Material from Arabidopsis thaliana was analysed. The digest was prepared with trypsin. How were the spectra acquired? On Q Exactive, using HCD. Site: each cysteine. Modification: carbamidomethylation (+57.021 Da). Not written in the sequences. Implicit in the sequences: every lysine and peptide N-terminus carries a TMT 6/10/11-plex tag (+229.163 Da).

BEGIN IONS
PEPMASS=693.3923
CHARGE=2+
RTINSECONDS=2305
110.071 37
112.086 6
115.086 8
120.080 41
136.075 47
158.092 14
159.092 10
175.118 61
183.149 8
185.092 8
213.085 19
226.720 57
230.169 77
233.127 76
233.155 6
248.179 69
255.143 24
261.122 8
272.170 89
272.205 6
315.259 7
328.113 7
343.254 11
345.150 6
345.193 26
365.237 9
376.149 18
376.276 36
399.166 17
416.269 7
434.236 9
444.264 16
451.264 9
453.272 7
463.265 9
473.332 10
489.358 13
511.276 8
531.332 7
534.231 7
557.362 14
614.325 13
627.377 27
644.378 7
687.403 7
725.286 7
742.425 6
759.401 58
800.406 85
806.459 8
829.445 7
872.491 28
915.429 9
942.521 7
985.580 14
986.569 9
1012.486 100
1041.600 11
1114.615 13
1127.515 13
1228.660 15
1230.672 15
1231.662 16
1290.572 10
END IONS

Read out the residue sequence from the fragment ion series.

Neutral mass 1384.770 Da (precursor m/z 693.3923, 2+).

Series: y; read from: C-terminus; start: water plus a proton (19.018):
y1 175.118: +156.100 = R
y2 272.170: +97.052 = P
y? 627.377: +355.207 = residues left unassigned
y? 829.445: +202.068 = perhaps A + M, or D + S (order unknown)
y? 942.521: +113.076 = L/I
y? 1041.600: +99.079 = V
From the last y ion up to MH+: 344.18 = D with the terminal +229.16

Beginning at a proton (1.007), read the b ions from the N-terminus:
b1 345.193: +344.186 = D with the terminal +229.16
b2 444.264: +99.071 = V
b3 557.362: +113.098 = L/I
b4 644.378: +87.016 = S
b5 759.401: +115.023 = D
b6 872.491: +113.090 = L/I
b7 985.580: +113.089 = L/I
b8 1114.615: +129.035 = E
MH+ less water exceeds the last b ion by 253.15, corresponding to perhaps P + R (order unknown)

Peptide matched to the spectrum: DVLSDLLEPR, computed mass 1384.776 Da. The masses do not tell L from I, so that choice is not read from the ladders.

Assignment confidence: confident
Fragment matches: imm(R-17) at 112.086, y1-17 at 158.092, y1 at 175.118, tag ion at 230.169, y2-17 at 255.143, y2 at 272.170, b1 at 345.193, a2 at 416.269, b2 at 444.264, int(LLEP) at 453.272, y8-17^2+ at 463.265, b3 at 557.362, y5 at 627.377, b4 at 644.378, y6 at 742.425, b5 at 759.401, y7 at 829.445, b6 at 872.491, y8 at 942.521, b7 at 985.580, b7 isotope at 986.569, y9 at 1041.600, b8 at 1114.615